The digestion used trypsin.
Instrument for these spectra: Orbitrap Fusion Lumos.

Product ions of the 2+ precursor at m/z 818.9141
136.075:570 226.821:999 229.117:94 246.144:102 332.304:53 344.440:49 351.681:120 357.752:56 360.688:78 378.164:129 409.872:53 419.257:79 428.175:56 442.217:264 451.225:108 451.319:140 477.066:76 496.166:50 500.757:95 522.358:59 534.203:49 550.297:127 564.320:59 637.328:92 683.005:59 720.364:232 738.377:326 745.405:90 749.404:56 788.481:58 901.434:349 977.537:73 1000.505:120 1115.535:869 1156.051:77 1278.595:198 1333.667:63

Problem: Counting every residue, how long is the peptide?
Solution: Number of residues: 11.

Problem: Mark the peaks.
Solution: 136.075: imm. Y | 229.117: y2-NH3 | 246.144: y2 | 378.164: internal-YVD | 419.257: b1 | 550.297: b2 | 637.328: b3 | 720.364: b4-H2O | 738.377: b4 | 901.434: b5 | 1000.505: b6 | 1115.535: b7 | 1278.595: b8

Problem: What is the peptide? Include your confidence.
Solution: (+304.21)-NMSTYVDYIIN
Match confidence: 99%

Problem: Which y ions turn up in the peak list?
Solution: y2.

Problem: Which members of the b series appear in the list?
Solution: b1, b2, b3, b4, b5, b6, b7 and b8.